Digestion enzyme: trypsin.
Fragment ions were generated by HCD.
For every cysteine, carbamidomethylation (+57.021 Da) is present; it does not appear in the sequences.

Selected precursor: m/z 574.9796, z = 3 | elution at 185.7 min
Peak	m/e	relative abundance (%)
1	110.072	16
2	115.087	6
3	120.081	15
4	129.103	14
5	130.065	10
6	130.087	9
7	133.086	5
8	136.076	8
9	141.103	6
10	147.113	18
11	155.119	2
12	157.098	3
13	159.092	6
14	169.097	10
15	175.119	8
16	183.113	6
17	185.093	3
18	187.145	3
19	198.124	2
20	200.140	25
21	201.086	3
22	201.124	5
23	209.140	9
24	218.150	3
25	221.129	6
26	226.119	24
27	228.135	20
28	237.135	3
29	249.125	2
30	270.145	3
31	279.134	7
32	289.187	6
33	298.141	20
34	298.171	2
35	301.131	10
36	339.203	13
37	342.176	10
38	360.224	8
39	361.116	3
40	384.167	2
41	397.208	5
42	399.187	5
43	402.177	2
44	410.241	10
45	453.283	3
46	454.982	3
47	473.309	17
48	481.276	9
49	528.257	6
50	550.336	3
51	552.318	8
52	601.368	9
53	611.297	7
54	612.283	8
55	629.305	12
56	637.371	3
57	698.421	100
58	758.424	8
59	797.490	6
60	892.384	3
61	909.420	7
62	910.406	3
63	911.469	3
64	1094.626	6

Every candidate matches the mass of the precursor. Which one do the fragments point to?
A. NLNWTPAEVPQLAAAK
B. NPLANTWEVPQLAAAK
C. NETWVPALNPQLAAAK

Candidate A, NLNWTPAEVPQLAAAK.

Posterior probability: 99%
Assignments: 698.421 y(7), 200.140 a(2), 226.119 internal PQ, 228.135 b(2), 298.141 internal PAE, 147.113 y(1), 473.309 y(5), 129.103 y(1)-H2O, 339.203 internal PQL, 629.305 b(5), 410.241 internal PQLA, 169.097 internal PA, 342.176 b(3), 301.131 internal NW, 130.087 y(1)-NH3, 481.276 internal PQLAA, 601.368 y(6), 360.224 y(4), 612.283 b(5)-NH3, 552.318 internal PQLAAA, 611.297 b(5)-H2O, 909.420 b(8)-NH3, 528.257 b(4), 141.103 internal PA-CO, 159.092 Imm-W, 797.490 y(8), 289.187 y(3), 1094.626 y(11), 397.208 internal PAEV, 399.187 internal TPAE, 201.124 y(2)-NH3, 218.150 y(2), 270.145 internal TPA, 201.086 internal AE, 402.177 internal NWT, 198.124 internal PQ-CO, 384.167 internal NWT-H2O